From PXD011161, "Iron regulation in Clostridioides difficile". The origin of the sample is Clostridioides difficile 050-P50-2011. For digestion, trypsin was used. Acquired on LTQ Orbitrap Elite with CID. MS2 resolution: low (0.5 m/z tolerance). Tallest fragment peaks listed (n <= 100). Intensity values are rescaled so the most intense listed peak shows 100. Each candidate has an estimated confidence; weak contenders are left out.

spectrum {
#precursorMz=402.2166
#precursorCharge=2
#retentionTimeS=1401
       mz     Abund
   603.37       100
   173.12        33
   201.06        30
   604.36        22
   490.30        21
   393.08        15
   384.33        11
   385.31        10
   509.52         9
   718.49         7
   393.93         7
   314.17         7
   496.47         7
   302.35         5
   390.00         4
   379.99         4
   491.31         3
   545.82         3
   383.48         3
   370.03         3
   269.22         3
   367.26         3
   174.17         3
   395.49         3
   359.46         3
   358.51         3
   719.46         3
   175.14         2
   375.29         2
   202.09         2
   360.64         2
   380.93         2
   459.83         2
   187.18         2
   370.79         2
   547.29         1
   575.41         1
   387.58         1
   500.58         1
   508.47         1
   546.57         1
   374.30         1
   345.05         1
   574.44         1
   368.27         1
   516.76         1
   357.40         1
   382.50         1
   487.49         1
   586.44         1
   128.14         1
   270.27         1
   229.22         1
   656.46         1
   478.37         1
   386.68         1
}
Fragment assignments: 173.12 is a2; 201.06 is b2; 302.35 is y5++; 314.17 is b3; 375.29 is y3; 393.08 is parent-H2O++; 490.30 is y4; 491.31 is y4 13C; 603.37 is y5; 604.36 is y5 13C
Peptide matches:
1. SLIDNNK - 85%
Modified residues: none
Molecular formula: C33H58N10O13
Monoisotopic mass: 802.4185 Da
Precursor error: +0.2 ppm
Bond coverage: 3 of 6
Residues the ladder does not order: S1-L2, N5-K7